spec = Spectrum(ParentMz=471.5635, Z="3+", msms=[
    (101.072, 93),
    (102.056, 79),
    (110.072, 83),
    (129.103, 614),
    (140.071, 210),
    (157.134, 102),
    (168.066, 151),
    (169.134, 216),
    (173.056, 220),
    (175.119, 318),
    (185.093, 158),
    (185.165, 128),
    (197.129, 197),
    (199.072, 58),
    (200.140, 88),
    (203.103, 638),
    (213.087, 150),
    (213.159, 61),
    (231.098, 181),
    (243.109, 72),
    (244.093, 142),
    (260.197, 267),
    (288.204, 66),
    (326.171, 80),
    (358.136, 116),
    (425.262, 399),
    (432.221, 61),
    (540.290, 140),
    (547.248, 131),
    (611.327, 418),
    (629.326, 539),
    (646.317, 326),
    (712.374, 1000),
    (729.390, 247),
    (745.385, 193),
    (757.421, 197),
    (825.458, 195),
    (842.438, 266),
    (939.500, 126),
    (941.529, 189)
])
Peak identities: 175.119 y1+ +R; 288.204 y2+ +I; 425.262 y3+ +H; 540.290 y4+ +D; 611.327 y5+ +A; 712.374 y6+ +T; 825.458 y7+ +I; 939.500 y8+ +N; 231.098 b2+ +TE; 213.087 b2-H2O+; 203.103 a2+; 173.056 int. DG; 243.109 int. GAN; 244.093 int. DGA; 358.136 int. DGAN; 102.056 immonium E; 110.072 immonium H
Interpretation: TEDGANITADHIR
Certainty: secure, 99%
Modifications: none
Calculated mass: 1411.6692 Da
Precursor error: -0.4 ppm
Bonds covered: 9 of 12
Protein match: Aconitate hydratase (acnA, A0ABY3YWV9)
Taxon: Streptomyces rimosus
Observed mass: 1411.669 Da

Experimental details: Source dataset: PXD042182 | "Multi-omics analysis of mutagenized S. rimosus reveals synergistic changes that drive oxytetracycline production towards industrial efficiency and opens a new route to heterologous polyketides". The material is from Streptomyces rimosus subsp. rimosus. The sample: material: cells. Proteins were proteolysed with trypsin. What were the spectra measured on? Q Exactive HF. Charge deconvolution was applied to those fragments whose charge was readable.